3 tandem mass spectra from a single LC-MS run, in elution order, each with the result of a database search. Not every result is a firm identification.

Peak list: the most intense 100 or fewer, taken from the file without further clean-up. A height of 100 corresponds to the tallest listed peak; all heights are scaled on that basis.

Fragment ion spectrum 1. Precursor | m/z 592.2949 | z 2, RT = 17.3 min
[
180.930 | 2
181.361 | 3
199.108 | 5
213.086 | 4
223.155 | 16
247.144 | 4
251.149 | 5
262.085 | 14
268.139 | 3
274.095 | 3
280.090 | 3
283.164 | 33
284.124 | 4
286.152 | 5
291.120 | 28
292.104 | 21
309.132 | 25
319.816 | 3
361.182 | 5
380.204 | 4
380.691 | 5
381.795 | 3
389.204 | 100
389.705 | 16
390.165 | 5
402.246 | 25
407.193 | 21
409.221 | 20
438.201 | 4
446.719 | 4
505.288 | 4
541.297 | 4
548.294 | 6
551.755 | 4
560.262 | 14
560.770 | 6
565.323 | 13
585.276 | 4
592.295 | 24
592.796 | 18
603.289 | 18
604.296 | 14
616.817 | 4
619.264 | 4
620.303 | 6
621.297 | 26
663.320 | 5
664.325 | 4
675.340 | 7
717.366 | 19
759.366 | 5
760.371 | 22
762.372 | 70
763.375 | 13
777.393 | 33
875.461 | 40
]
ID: GNHLSASDVQR
ID confidence: 0.85
Alternatives: nothing close
Molecular formula: C47H78N18O18 | Cleavages seen: 4 of 10 | Protein match: Uncharacterized protein (LMXM_26_0500, E9AY32) | Organism: Leishmania mexicana
Peaks accounted for:
402.246 → y3 +VQR
675.340 → y6 +ASD
762.372 → y7 +S
875.461 → y8 +L
309.132 → b3 +GNH
286.152 → y2-NH3
291.120 → b3-H2O
292.104 → b3-NH3
592.295 → prec 2+
409.221 → internal-HLSA
592.796 → prec 2+ M+1
763.375 → y7 M+1

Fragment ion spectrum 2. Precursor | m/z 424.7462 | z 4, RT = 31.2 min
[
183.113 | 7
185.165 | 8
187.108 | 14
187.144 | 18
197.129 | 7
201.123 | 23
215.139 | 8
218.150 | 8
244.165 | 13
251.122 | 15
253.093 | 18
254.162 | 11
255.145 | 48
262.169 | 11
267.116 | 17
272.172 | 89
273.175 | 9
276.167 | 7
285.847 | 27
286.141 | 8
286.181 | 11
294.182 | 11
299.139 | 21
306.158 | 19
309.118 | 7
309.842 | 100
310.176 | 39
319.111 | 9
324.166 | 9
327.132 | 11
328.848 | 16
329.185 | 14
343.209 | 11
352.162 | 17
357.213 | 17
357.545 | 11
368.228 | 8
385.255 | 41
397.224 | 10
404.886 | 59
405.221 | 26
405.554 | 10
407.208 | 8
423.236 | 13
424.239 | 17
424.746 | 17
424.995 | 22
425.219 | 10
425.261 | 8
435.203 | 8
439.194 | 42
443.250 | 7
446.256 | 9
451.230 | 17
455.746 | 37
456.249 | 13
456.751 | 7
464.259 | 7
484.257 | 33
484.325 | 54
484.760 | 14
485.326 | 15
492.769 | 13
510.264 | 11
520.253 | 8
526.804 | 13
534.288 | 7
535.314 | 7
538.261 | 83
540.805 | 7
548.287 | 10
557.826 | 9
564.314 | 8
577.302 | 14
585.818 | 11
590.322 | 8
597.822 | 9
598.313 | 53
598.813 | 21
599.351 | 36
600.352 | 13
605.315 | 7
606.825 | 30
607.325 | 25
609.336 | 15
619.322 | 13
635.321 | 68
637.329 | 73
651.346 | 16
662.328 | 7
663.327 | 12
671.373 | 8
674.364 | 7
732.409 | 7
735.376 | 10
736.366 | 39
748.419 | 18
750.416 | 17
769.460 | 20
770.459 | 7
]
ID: none found

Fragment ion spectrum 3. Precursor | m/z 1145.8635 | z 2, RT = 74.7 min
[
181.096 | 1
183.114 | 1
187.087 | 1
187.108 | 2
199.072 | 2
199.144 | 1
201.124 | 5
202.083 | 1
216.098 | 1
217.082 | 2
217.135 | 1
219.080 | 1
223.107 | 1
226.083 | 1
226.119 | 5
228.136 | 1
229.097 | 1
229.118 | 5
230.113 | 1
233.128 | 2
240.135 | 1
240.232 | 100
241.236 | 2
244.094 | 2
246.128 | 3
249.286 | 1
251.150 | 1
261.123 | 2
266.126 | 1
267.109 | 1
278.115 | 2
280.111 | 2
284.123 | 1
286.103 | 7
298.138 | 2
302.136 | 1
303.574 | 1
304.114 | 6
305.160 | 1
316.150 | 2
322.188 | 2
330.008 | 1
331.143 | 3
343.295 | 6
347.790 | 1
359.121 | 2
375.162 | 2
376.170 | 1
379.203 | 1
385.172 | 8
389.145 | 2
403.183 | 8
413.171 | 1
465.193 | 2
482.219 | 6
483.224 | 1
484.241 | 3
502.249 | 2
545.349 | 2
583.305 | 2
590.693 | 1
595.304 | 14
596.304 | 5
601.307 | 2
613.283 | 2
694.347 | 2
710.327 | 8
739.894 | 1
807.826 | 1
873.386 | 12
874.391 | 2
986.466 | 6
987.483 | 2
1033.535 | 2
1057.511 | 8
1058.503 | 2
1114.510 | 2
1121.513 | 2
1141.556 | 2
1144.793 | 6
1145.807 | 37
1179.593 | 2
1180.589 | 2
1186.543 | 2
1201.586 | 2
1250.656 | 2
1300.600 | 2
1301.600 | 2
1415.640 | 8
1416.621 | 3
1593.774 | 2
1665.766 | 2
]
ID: unknown

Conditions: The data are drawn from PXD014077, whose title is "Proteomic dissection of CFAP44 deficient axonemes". The sample was prepared from Leishmania mexicana MHOM/GT/2001/U1103. Experimental condition: strain: MHOM/GT/2001/U1103 Cas9 T7; material: flagellar skeletons (axonemes) of promastigotes; genotype: parental (Cas9 T7); extract: detergent- and salt-insoluble flagellar skeleton fraction. Proteins were proteolysed with trypsin. The instrument in this experiment was Q Exactive; ions were fragmented by HCD.